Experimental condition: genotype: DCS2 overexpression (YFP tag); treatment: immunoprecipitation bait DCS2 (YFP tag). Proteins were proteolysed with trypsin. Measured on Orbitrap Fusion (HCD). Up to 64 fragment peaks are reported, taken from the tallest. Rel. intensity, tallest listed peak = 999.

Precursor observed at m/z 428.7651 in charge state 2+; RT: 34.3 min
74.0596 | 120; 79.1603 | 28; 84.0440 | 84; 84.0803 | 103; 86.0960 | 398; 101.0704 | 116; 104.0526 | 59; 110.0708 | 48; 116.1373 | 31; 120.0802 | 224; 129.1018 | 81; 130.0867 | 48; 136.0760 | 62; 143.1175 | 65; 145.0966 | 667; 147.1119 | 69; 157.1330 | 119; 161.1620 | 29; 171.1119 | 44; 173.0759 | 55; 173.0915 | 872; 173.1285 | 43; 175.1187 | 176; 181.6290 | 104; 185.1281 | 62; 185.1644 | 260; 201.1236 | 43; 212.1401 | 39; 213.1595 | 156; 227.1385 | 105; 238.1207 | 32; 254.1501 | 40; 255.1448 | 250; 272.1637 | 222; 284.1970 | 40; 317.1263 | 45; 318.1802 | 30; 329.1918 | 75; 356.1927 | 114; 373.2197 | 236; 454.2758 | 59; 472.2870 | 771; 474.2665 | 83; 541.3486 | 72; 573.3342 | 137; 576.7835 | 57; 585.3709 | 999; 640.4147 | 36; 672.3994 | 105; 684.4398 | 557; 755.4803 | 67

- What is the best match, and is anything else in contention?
  TAVLVTPR
Est. probability: 99%
Next best: nothing close

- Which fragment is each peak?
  {"y1": 175.1187, "y3": 373.2197, "y4": 472.2870, "y6": 684.4398, "y7": 755.4803, "b2": 173.0915, "b3": 272.1637, "b6": 585.3709, "y2-NH3": 255.1448, "y3-NH3": 356.1927, "y4-H2O": 454.2758, "b3-H2O": 254.1501, "a1": 74.0596, "a2": 145.0966, "internal AV-CO": 143.1175, "internal AV": 171.1119, "internal VT-CO": 173.1285, "internal VL-CO": 185.1644, "internal VT": 201.1236, "internal VL": 213.1595, "internal AVL": 284.1970, "Imm-L/I": 86.0960}